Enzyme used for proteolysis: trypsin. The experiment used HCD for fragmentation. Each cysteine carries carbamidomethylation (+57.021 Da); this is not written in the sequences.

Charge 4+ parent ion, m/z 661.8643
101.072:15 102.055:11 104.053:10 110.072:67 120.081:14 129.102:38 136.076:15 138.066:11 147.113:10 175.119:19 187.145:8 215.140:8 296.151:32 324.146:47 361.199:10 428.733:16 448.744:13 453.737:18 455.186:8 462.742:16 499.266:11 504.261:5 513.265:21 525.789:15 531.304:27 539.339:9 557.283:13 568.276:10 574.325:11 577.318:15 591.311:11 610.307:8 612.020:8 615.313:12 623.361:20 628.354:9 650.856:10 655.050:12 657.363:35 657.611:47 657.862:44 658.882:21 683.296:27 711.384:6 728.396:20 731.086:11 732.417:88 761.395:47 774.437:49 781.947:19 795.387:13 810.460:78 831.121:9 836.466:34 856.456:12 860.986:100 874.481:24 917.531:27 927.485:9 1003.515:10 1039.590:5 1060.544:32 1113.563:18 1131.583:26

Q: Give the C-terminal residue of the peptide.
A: Arginine, written R.

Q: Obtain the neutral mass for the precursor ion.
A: Result 2643.428 Da; calc: (m/z − 1.00728) × 4.

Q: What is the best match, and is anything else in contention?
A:
1. HWMLDKLTGVFAPRPSTGPHKLR (prob. 99%)

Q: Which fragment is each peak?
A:
immonium M	104.05
immonium H	110.07
immonium F	120.08
y1	175.12
internal-LT-CO	187.15
internal-LT	215.14
a2	296.15
b2	324.15
b7-H2O++	453.74
b3	455.19
b7++	462.74
b8-H2O++	504.26
b8++	513.27
b4	568.28
y16+++	574.33
b10++	591.31
y17+++	612.02
y11++	623.36
p-H2O++++	657.36
p-NH3++++	657.61
p-NH3++++ M+1	657.86
y12++	658.88
b5	683.30
y13++	732.42
y21+++	774.44
y14++	781.95
y15++	810.46
y22+++	836.47
y16++	860.99
y17++	917.53